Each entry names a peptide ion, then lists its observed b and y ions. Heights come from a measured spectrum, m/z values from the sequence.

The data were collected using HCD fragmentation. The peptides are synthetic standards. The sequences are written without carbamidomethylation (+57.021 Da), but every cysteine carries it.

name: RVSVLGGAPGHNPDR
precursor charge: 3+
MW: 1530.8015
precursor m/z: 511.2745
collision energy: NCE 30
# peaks
1. 175.119 = 232 = y1
2. 278.184 = 21 = b5++
3. 306.695 = 90 = b6++
4. 319.654 = 269 = y5++
5. 335.206 = 58 = b7++
6. 348.165 = 78 = y6++
7. 370.724 = 14 = b8++
8. 387.199 = 287 = y3
9. 396.691 = 1000 = y7++
10. 419.251 = 17 = b9++
11. 432.210 = 50 = y8++
12. 442.277 = 133 = b4
13. 489.231 = 55 = y10++
14. 501.242 = 311 = y4
15. 516.291 = 82 = b11++
16. 545.773 = 15 = y11++
17. 555.361 = 73 = b5
18. 573.312 = 166 = b12++
19. 612.383 = 27 = b6
20. 638.300 = 118 = y5
21. 669.404 = 485 = b7
22. 679.352 = 58 = b14++
23. 695.322 = 231 = y6
24. 740.441 = 624 = b8
25. 792.375 = 510 = y7
26. 863.412 = 23 = y8
27. 894.516 = 138 = b10
28. 977.455 = 25 = y10

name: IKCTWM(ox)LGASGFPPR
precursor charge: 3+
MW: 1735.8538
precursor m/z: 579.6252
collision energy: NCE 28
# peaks
1. 175.119 = 290 = y1
2. 185.116 = 132 = y3++
3. 242.186 = 251 = b2
4. 258.650 = 109 = y4++
5. 272.172 = 95 = y2
6. 330.677 = 80 = y6++
7. 369.224 = 998 = y3
8. 402.217 = 54 = b3
9. 418.693 = 215 = b6++
10. 475.235 = 35 = b7++
11. 503.265 = 42 = b4
12. 503.746 = 117 = b8++
13. 516.293 = 294 = y4
14. 524.766 = 47 = y10++
15. 539.265 = 100 = b9++
16. 573.314 = 918 = y5
17. 582.781 = 156 = b10++
18. 611.291 = 46 = b11++
19. 617.805 = 55 = y11++
20. 660.346 = 1000 = y6
21. 689.344 = 188 = b5
22. 731.383 = 517 = y7
23. 788.405 = 652 = y8
24. 836.379 = 172 = b6
25. 901.489 = 212 = y9
26. 949.463 = 53 = b7
27. 1006.485 = 60 = b8
28. 1077.522 = 71 = b9
29. 1221.575 = 36 = b11

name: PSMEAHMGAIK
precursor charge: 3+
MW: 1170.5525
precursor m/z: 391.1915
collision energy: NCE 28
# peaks
1. 147.113 = 889 = y1
2. 185.092 = 248 = b2
3. 260.197 = 171 = y2
4. 327.139 = 863 = b6++
5. 328.681 = 173 = y6++
6. 364.200 = 183 = y7++
7. 388.255 = 265 = y4
8. 392.659 = 111 = b7++
9. 421.170 = 304 = b8++
10. 428.721 = 247 = y8++
11. 445.175 = 138 = b4
12. 456.689 = 373 = b9++
13. 494.241 = 428 = y9++
14. 516.212 = 129 = b5
15. 519.296 = 415 = y5
16. 537.757 = 1000 = y10++
17. 653.271 = 111 = b6
18. 656.355 = 288 = y6
19. 727.392 = 279 = y7
20. 856.435 = 413 = y8
21. 912.370 = 96 = b9